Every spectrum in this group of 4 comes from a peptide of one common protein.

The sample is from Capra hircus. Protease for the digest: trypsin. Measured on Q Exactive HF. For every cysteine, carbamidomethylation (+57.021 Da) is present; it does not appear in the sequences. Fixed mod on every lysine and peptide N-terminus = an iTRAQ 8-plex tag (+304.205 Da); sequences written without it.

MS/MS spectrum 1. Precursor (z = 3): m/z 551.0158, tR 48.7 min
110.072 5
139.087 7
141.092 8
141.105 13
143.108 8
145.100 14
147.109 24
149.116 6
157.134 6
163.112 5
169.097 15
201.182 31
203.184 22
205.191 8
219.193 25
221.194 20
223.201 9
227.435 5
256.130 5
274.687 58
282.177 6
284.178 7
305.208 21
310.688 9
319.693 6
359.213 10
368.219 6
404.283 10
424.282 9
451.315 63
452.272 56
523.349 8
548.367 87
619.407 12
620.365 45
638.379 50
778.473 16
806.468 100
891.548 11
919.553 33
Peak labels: 451.32 y1 +K, 548.37 y2 +P, 274.69 y2^2, 619.41 y3 +A, 638.38 b3 +FVS, 806.47 b5 +PA, 919.55 b6 +I, 620.37 b3-18, 424.28 a1, 523.35 a2, 778.47 a5, 169.10 internal PA, 256.13 internal SPA
Proposed peptides:
- FVSPAILAPK [firm, 99%]

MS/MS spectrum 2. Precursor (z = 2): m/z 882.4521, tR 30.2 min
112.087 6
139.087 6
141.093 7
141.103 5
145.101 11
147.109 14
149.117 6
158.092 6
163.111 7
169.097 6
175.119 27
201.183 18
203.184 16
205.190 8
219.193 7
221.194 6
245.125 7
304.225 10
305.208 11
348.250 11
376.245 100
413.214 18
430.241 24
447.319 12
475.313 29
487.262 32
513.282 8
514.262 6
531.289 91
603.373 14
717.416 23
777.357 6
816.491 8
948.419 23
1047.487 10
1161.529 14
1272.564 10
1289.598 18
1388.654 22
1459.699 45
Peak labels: 175.12 y1 +R, 430.24 y4 +PAS, 531.29 y5 +T, 777.36 y7 +MD, 948.42 y9 +GN, 1047.49 y10 +V, 1161.53 y11 +N, 1289.60 y12 +Q, 1388.65 y13 +V, 376.25 b1 +A, 475.31 b2 +V, 603.37 b3 +Q, 717.42 b4 +N, 816.49 b5 +V, 158.09 y1-17, 245.13 y2-17, 413.21 y4-17, 513.28 y5-18, 514.26 y5-17, 1272.56 y12-17, 348.25 a1, 447.32 a2, 141.10 internal PA-28, 169.10 internal PA, 112.09 Imm-R-17
Proposed peptides:
- AVQNVGNMDTPASR [firm, 99%]

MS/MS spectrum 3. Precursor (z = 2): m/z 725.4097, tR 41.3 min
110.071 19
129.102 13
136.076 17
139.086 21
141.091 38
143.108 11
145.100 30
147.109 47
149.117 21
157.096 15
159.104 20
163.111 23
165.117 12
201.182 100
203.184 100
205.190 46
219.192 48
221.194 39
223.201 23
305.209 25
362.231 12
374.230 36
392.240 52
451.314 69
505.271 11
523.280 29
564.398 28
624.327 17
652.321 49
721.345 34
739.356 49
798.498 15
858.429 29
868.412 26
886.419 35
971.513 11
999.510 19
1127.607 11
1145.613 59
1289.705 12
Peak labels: 451.31 y1 +K, 564.40 y2 +L, 798.50 y4 +SF, 392.24 b1 +S, 523.28 b2 +M, 652.32 b3 +E, 739.36 b4 +S, 886.42 b5 +F, 999.51 b6 +L, 505.27 b2-18, 721.35 b4-18, 868.41 b5-18, 624.33 a3, 858.43 a5, 971.51 a6, 305.21 cleaved tag
Proposed peptides:
- SMESFLK [firm, 99%]

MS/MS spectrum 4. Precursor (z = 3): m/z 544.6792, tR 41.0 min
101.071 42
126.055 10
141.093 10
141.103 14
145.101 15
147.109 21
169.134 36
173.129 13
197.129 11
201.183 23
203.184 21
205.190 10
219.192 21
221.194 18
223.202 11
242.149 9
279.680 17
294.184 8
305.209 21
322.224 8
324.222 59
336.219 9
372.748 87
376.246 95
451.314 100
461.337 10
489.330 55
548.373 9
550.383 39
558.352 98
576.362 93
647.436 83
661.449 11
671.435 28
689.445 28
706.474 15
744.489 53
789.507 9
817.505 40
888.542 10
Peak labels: 451.31 y1 +K, 550.38 y2 +V, 647.44 y3 +P, 324.22 y3^2, 744.49 y4 +P, 372.75 y4^2, 376.25 b1 +A, 489.33 b2 +L, 576.36 b3 +S, 689.45 b4 +L, 817.51 b5 +Q, 888.54 b6 +A, 558.35 b3-18, 671.44 b4-18, 461.34 a2, 548.37 a3, 661.45 a4, 789.51 a5, 169.13 internal PV-28, 197.13 internal PV, 242.15 internal LQ, 101.07 Imm-Q, 305.21 cleaved tag
Proposed peptides:
- ALSLQAPPVK [firm, 99%]

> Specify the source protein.
Ras GTPase-activating protein 4B (LOC102184306, A0A452G8W3).

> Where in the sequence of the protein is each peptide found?
SMESFLK (350-356), FVSPAILAPK (473-482), AVQNVGNMDTPASR (505-518), ALSLQAPPVK (559-568).

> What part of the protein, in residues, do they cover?
5% coverage, from 41 of 886 residues.